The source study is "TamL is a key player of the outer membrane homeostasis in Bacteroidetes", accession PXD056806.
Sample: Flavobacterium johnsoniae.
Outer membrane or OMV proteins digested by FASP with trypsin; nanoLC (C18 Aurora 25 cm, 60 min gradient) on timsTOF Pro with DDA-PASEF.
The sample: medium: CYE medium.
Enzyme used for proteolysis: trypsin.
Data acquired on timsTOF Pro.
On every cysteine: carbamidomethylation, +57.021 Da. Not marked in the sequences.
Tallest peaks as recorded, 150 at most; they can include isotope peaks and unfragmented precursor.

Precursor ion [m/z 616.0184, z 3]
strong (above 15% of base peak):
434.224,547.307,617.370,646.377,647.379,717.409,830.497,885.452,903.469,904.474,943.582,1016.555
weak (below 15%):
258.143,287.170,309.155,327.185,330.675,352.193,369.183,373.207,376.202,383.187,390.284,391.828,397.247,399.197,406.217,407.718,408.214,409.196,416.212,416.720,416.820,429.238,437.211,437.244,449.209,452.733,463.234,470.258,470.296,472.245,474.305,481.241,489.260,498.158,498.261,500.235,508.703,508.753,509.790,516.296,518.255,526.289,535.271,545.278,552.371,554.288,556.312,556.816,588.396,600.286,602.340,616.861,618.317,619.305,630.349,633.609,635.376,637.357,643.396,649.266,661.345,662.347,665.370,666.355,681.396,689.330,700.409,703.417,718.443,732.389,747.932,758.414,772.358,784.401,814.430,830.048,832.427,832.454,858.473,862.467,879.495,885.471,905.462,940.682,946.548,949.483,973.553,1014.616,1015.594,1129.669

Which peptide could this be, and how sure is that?
1) TLHPPGGATALIAVIGTEK - 99%

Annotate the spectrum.
y4	434.224
y5	547.307
y6	646.377
y7	717.409
y8	830.497
y9	943.582
y10	1014.616
y16(2+)	747.932
b3	352.193
b7(2+)	330.675
b9	832.427
b9(2+)	416.720
b10	903.469
b11	1016.555
y2-18	258.143
y4-18	416.212
b9-18	814.430
b9-18(2+)	407.718
b10-18	885.452
b12-18(2+)	556.312
int. PPGG	309.155
int. PPGGAT	481.241
b12-18(2+) iso1	556.816
b10 iso1	904.474